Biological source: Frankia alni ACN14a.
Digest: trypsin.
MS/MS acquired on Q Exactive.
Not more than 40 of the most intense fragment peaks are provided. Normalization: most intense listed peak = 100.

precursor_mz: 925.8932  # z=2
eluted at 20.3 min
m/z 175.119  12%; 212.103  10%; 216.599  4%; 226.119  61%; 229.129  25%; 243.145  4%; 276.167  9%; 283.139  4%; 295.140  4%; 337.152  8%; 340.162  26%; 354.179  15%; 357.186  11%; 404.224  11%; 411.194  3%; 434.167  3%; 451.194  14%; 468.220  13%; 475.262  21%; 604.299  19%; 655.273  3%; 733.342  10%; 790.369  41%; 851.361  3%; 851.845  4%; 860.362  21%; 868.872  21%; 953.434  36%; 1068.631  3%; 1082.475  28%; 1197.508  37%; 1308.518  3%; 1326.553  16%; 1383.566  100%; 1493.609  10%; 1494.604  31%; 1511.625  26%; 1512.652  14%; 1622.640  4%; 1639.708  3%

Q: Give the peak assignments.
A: y1 at 175.119, y2 at 276.167, y3 at 404.224, y4 at 475.262, y5 at 604.299, y6 at 733.342, y7 at 790.369, y8 at 953.434, y9 at 1082.475, y10 at 1197.508, y11 at 1326.553, y12 at 1383.566, y13 at 1511.625, y15 2+ at 868.872, b3 at 212.103, b4 at 340.162, b5 at 468.220, y13-H2O at 1493.609, y13-NH3 at 1494.604, y15-NH3 2+ at 860.362, b5-NH3 at 451.194, internal-PQ at 226.119, internal-GPQ at 283.139, internal-PQQ at 354.179, internal-PQQGED at 655.273

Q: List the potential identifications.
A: GGPQQGEDEYGEEAQTR (99%)